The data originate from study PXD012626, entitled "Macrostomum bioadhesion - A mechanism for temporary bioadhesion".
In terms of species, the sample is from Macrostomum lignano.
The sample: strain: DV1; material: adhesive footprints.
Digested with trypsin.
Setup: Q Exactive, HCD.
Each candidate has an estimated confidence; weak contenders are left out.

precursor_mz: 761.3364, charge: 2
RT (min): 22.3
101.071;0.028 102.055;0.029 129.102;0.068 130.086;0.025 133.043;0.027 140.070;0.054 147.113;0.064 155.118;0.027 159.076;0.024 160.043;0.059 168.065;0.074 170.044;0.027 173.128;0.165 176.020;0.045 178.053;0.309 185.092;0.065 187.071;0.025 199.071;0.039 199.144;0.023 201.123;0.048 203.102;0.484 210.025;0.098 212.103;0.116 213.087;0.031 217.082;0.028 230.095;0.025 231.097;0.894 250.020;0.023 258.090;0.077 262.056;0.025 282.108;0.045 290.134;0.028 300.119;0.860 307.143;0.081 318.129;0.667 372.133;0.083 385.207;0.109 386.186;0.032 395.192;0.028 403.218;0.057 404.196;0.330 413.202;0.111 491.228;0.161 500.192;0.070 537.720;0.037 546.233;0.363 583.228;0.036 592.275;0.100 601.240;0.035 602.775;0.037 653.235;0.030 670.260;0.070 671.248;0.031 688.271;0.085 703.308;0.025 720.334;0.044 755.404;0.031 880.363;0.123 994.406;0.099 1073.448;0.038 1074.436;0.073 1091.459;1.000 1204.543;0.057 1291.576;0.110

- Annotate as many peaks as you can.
  101.071	imm Q
102.055	imm E
129.102	y1-H2O
130.086	y1-NH3
133.043	imm C(cam)
147.113	y1
173.128	internal SL-CO
185.092	internal SP
199.071	internal ES-H2O
201.123	internal SL
203.102	a2
212.103	internal PN
213.087	b2-H2O
217.082	internal ES
230.095	internal PC[+57.0215]-CO
231.097	b2
258.090	internal PC[+57.0215]
290.134	a3
300.119	b3-H2O
307.143	y2
318.129	b3
372.133	internal PNC[+57.0215]
386.186	y3-H2O
404.196	y3
413.202	b4-H2O
491.228	y4
500.192	internal PNC[+57.0215]Q
537.720	y9-NH3++
546.233	y9++
592.275	y5
601.240	internal PNC[+57.0215]QT
602.775	y10++
688.271	internal PNC[+57.0215]QTS
703.308	y6-NH3
720.334	y6
880.363	y7
994.406	y8
1073.448	y9-H2O
1074.436	y9-NH3
1091.459	y9
1204.543	y10
1291.576	y11

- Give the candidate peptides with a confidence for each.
    TESLPNC[+57.0215]QTSPC[+57.0215]K | 99%

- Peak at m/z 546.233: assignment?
  The signal at m/z 546.233 corresponds to y9++, namely the last 9 residues (PNCQTSPCK), charge 2+.

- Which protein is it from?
  Receptor protein-tyrosine kinase (A0A1I8GUD0), residues 1895 to 1907 (shared; other genes: 4).

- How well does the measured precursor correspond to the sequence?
  -1.1 ppm, based on a calculated m/z of 761.3372.